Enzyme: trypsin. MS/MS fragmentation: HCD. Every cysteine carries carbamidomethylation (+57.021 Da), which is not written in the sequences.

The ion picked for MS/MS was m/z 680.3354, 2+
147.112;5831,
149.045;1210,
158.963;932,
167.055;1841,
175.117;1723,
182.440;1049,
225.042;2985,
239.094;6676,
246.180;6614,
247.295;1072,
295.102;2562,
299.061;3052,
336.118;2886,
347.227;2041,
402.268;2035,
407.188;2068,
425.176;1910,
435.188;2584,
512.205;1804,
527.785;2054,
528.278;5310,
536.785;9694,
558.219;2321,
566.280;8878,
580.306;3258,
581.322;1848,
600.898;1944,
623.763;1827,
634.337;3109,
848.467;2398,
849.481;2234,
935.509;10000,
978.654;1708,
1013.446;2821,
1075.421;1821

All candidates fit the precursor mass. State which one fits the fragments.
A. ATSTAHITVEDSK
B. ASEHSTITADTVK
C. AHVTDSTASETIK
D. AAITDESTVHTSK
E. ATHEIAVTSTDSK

Candidate B.

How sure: 90%
Annotation:
mz,ion
147.112,y1+
246.180,y2+
347.227,y3+
425.176,b4+
512.205,b5+
536.785,y10++
634.337,y6+
848.467,y8+
935.509,y9+
1013.446,b10+